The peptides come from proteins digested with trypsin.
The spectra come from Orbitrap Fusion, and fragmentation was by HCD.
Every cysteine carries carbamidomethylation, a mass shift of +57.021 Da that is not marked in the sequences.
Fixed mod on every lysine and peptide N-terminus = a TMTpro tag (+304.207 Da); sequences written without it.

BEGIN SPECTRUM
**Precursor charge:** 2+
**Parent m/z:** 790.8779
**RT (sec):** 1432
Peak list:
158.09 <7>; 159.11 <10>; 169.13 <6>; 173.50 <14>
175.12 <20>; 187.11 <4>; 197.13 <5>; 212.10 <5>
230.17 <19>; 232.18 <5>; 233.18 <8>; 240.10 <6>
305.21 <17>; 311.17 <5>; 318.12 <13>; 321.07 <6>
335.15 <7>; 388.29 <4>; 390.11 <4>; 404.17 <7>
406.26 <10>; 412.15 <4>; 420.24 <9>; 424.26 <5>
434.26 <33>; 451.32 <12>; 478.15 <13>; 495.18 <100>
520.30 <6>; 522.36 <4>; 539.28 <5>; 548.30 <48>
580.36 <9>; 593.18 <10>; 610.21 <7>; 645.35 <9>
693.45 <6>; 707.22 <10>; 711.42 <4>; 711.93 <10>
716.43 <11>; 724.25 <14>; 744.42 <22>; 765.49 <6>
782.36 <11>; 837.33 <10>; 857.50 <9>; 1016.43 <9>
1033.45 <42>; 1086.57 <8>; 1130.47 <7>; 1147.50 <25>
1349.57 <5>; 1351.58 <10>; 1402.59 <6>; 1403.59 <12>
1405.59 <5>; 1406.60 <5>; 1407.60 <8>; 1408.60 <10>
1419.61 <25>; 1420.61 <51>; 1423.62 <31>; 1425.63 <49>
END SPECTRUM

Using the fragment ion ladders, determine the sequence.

Precursor (2+) at m/z 790.8779: neutral mass 1579.741 Da.

y-ion ladder, read starting at the C-terminus, from H2O plus a proton (19.018):
y1 175.12: +156.10 = R
y2 335.15: +160.03 = C(+57.02)
y3 495.18: +160.03 = C(+57.02)
y4 610.21: +115.03 = D
y5 724.25: +114.04 = N
y6 837.33: +113.08 = L/I
y8 1033.45: +196.12 = a gap that could be P + V
y9 1147.50: +114.05 = N
Subtract the last y ion from the whole peptide (MH+): 433.25 = E with the terminal +304.21

b series, read from the N-terminus, starting from a proton (1.007):
b1 434.26: +433.25 = E with the terminal +304.21
b2 548.30: +114.04 = N
b3 645.35: +97.05 = P
b4 744.42: +99.07 = V
b5 857.50: +113.08 = L/I
b7 1086.57: +229.07 = a gap that could be D + N
Mass difference, last b ion to MH+ minus H2O: 476.17 = a gap, left open

The peptide ENPVINDCCR is the match, with a theoretical mass of 1579.741 Da. The ladders do not distinguish L from I.

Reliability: 0.99
Fragment matches: 158.09 -> y1-NH3; 169.13 -> internal PV-CO; 175.12 -> y1; 197.13 -> internal PV; 212.10 -> internal NP; 305.21 -> tag ion; 311.17 -> internal NPV; 318.12 -> y2-NH3; 321.07 -> internal CC; 335.15 -> y2; 390.11 -> internal NDC; 406.26 -> a1; 424.26 -> internal NPVI; 434.26 -> b1; 478.15 -> y3-NH3; 495.18 -> y3; 520.30 -> a2; 539.28 -> internal PVIND; 548.30 -> b2; 593.18 -> y4-NH3; 610.21 -> y4; 645.35 -> b3; 707.22 -> y5-NH3; 716.43 -> a4; 724.25 -> y5; 744.42 -> b4; 782.36 -> precursor-NH3^2; 837.33 -> y6; 857.50 -> b5; 1016.43 -> y8-NH3; 1033.45 -> y8; 1086.57 -> b7; 1130.47 -> y9-NH3; 1147.50 -> y9